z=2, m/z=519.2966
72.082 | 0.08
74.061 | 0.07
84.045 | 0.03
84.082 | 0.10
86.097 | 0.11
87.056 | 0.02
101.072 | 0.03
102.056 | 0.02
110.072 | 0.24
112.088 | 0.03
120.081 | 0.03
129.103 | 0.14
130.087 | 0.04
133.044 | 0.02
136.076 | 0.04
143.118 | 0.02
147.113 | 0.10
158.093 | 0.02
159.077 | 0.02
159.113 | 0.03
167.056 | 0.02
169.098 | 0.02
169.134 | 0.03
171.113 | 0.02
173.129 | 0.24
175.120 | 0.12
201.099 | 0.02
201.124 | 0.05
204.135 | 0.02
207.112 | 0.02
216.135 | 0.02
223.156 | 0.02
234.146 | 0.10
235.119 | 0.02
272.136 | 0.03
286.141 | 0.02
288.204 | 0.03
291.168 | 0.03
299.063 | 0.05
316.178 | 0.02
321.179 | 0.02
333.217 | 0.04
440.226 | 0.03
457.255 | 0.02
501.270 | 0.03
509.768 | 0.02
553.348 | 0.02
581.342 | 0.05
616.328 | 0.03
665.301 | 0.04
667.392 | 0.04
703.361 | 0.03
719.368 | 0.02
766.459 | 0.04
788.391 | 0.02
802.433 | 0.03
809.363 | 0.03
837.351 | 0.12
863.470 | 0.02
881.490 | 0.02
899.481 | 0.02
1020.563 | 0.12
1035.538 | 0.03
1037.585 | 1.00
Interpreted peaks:
72.082 V immonium
84.045 Q-NH3 immonium
86.097 L/I immonium
101.072 Q immonium
112.088 R-NH3 immonium
158.093 y1-NH3
175.120 y1
272.136 b2
440.226 y4-NH3
457.255 y4
553.348 a5
581.342 b5
667.392 y6
766.459 y7
863.470 b8
881.490 y8
1037.585 precursor
Call: RDVPLPGQR (90%)
Elemental formula: C44H76N16O13; Error: +0.8 ppm; Share of listed intensity explained: 43%; Backbone bonds with an ion: 5 of 8; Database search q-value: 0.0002

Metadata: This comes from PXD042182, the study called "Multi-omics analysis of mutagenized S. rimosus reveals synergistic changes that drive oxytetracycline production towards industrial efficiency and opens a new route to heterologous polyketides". Species sampled: Streptomyces rimosus subsp. rimosus. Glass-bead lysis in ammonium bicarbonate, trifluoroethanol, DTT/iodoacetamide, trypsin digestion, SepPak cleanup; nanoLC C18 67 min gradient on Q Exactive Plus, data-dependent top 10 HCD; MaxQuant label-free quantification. Experimental condition: material: cells. Digestion: trypsin. Where isotope peaks gave a fragment's charge, it was converted to its singly charged m/z.